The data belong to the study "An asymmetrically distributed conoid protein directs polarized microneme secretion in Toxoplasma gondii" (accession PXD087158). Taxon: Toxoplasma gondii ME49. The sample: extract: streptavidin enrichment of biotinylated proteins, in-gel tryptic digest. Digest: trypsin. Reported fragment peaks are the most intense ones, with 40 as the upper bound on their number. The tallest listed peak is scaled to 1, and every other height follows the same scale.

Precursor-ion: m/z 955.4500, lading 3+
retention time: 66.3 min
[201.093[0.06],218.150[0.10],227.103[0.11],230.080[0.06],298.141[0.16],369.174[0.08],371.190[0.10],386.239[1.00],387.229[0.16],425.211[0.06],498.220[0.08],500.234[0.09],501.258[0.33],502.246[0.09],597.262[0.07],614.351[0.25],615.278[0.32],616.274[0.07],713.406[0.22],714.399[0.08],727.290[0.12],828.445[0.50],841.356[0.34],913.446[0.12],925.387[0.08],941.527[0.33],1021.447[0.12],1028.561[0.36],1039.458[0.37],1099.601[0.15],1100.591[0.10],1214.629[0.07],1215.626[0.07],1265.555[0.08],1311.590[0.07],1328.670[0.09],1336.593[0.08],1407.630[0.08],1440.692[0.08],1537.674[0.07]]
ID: AGLEEDPEPTPEAAENDASLDVLDPAAK
Confidence: 99%
Chemical formula: C121H190N30O50 | Calculated monoisotopic mass: 2863.3247 Da | Cleavages seen: 16 of 27 | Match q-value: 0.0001 | Protein match: Splicing factor Cactin (TGME49_244380, S8GPP8) | Measured neutral mass: 2863.328 Da
Fragment annotation: y2+ (218.150), internal PE (227.103), internal PEA (298.141), internal PEAA (369.174), b4+ (371.190), y4+ (386.239), internal PEAAE (498.220), b5+ (500.234), y6+ (614.351), y8+ (828.445), b8+ (841.356), y18++ (913.446), y9+ (941.527), b10-H2O+ (1021.447), y10+ (1028.561), b10+ (1039.458), y11+ (1099.601), y12+ (1214.629), y12+ M+1 (1215.626), b12+ (1265.555), y13+ (1328.670), b13+ (1336.593), b14+ (1407.630), y14-NH3+ (1440.692)